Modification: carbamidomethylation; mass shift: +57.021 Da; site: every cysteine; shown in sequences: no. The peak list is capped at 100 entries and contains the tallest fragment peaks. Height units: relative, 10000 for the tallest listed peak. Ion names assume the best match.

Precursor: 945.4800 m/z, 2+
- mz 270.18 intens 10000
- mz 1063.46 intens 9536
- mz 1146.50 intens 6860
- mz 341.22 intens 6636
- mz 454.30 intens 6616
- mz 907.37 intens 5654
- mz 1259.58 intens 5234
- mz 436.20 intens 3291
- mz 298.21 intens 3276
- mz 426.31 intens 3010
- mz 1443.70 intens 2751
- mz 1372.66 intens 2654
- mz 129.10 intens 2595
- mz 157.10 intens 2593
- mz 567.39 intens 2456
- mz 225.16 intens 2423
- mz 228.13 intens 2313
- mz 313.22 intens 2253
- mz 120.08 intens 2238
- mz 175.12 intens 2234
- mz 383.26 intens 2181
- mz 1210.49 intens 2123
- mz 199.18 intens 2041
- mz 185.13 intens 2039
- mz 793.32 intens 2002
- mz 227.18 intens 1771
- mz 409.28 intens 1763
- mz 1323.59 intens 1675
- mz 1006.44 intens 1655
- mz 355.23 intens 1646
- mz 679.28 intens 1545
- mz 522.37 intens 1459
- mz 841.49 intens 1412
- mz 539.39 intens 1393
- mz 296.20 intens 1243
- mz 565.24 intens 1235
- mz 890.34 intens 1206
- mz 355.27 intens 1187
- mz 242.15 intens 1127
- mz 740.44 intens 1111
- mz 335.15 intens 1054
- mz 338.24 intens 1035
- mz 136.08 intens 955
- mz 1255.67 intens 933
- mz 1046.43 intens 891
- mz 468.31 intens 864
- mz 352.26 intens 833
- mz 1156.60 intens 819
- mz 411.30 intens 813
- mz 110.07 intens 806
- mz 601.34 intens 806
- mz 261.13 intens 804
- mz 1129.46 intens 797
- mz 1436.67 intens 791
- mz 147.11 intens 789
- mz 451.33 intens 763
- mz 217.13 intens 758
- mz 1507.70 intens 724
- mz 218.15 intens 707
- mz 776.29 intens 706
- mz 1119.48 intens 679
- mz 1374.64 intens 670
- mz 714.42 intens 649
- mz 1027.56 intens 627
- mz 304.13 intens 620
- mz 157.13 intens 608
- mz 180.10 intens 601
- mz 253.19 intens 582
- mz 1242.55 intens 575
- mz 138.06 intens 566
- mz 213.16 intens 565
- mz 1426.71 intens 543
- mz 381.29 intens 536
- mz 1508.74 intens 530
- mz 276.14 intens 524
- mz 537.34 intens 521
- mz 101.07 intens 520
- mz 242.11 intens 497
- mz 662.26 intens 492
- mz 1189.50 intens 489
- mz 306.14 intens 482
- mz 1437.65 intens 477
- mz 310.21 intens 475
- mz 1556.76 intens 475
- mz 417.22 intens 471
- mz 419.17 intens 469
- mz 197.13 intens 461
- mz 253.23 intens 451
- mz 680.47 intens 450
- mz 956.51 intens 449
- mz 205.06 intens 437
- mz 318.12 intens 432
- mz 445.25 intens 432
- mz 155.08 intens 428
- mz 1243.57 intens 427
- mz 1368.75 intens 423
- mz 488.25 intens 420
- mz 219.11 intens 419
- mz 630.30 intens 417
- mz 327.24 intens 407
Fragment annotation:
| m/z | ion |
|---|---|
| 175.12 | y1+ |
| 335.15 | y2+ |
| 436.20 | y3+ |
| 565.24 | y4+ |
| 679.28 | y5+ |
| 793.32 | y6+ |
| 907.37 | y7+ |
| 1006.44 | y8+ |
| 1063.46 | y9+ |
| 1210.49 | y10+ |
| 1323.59 | y11+ |
| 1436.67 | y12+ |
| 1507.70 | y13+ |
| 157.10 | b2+ |
| 270.18 | b3+ |
| 383.26 | b4+ |
| 454.30 | b5+ |
| 567.39 | b6+ |
| 680.47 | b7+ |
| 318.12 | y2-NH3+ |
| 419.17 | y3-NH3+ |
| 662.26 | y5-NH3+ |
| 890.34 | y7-NH3+ |
| 1046.43 | y9-NH3+ |
| 1146.50 | y10-CH4SO+ |
| 1259.58 | y11-CH4SO+ |
| 1372.66 | y12-CH4SO+ |
| 1443.70 | y13-CH4SO+ |
| 129.10 | a2+ |
| 355.27 | a4+ |
| 426.31 | a5+ |
| 539.39 | a6+ |
| 157.13 | int(IA-CO) |
| 185.13 | int(IA) |
| 199.18 | int(LI-CO) |
| 205.06 | int(M(ox)G) |
| 213.16 | int(VL) |
| 227.18 | int(LI) |
| 261.13 | int(LM(ox)) |
| 298.21 | int(LIA) |
| 304.13 | int(M(ox)GV) |
| 411.30 | int(LIAL) |
| 417.22 | int(LM(ox)GV) |
| 445.25 | int(ALLM(ox)) |
Proposed peptides:
* GVLIALLM(ox)GVNNNETCR - very high, 99%
Mods: oxidation on M8; Molecular formula: C78H136N24O26S2; Theoretical neutral mass: 1888.9499 Da; Intensity explained: 66%; Bond coverage: 15 of 16; Source protein: BAG family molecular chaperone regulator 5 (BAG5, Q9UL15); Location: 198-214; Species: Homo sapiens; Measured neutral mass: 1888.945 Da; Order taken from the database: G1-V2

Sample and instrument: Sample from Homo sapiens. Sample conditions: material: ejaculated spermatozoa. The protease used was trypsin. These are HCD spectra.